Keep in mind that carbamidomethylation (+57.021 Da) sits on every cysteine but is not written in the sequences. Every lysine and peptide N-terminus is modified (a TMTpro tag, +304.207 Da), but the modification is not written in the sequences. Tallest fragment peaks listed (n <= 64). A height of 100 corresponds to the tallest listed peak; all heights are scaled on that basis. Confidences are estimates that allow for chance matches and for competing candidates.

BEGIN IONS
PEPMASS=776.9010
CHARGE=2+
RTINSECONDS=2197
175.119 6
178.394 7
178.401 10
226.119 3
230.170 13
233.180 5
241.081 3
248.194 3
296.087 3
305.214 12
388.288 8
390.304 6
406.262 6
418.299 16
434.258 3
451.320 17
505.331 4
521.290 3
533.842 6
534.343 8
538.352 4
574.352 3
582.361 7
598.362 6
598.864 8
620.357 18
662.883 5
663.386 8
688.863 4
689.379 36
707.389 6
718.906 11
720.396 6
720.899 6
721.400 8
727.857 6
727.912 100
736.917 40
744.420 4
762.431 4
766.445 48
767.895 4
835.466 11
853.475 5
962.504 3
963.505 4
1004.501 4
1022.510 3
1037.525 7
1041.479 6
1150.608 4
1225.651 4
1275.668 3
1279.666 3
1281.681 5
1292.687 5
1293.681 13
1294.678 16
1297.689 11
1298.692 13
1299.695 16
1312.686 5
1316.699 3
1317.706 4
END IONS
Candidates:
1. LSDS[+79.9663]PSMK	confident
Elemental formula: C51[13C]14H112N11[15N]4O23PS
Intensity explained: 46%
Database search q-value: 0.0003
Observed mass: 1551.787 Da
Order taken from the database: P5-S6
Matched peaks:
y1: 451.32
y2: 582.36
y4: 766.45
b1: 418.30
b2: 505.33
b3: 620.36
y5-H3PO4: 835.47
y7-H3PO4: 1037.53
b4-H3PO4: 689.38
b7-H3PO4: 1004.50
a1: 390.30
precursor-H3PO4 2+: 727.91
precursor-H2O 2+: 767.90
cleaved tag: 305.21

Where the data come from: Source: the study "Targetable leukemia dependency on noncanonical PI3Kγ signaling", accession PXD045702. The biological source of the sample is Homo sapiens. Recorded for this sample: extract: phosphopeptide enrichment (Fe-NTA). Proteolytic enzyme: trypsin. Spectra were acquired by HCD fragmentation; the instrument was Orbitrap Fusion Lumos.